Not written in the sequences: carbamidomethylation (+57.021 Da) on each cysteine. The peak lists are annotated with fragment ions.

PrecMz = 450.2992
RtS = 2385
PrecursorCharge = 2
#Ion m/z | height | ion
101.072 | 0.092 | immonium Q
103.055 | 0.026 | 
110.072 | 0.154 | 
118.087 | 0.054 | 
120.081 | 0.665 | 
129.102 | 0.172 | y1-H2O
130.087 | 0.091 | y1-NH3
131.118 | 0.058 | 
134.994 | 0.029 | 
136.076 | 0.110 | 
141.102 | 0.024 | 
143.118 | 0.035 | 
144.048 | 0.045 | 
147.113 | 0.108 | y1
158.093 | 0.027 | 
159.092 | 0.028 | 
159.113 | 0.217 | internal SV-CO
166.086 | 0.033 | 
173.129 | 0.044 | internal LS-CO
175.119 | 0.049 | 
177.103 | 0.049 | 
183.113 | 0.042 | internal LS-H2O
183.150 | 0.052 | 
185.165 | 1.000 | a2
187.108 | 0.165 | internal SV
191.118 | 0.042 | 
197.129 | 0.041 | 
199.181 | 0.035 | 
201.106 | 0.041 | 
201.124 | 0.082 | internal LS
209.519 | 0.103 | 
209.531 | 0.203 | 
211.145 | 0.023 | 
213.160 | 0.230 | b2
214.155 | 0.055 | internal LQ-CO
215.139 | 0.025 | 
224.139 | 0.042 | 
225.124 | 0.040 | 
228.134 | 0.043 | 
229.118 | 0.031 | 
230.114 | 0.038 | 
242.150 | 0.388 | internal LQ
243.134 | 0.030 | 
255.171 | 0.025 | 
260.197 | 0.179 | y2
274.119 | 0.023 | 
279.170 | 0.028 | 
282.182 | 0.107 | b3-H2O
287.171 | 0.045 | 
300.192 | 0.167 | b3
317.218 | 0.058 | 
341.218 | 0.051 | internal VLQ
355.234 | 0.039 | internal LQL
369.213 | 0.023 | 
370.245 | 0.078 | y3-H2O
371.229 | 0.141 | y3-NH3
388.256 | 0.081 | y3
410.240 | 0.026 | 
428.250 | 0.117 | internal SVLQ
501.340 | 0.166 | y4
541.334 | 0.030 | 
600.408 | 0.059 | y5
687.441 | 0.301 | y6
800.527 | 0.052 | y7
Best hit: VLSVLQLK - 99%
Modified residues: none | Molecular formula: C42H78N10O11 | Calculated monoisotopic mass: 898.5852 Da | Error: -1.5 ppm | Matched intensity: 63% | Bonds covered: 7 of 7 | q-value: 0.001 | Neutral mass: 898.584 Da | Residues the ladder does not order: none

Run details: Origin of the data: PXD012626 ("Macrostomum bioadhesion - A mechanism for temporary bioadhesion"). The analysed material came from Macrostomum lignano. Recorded for this sample: strain: DV1. The peptides come from proteins digested with trypsin. The mass spectrometer used was Q Exactive, with HCD as the fragmentation method.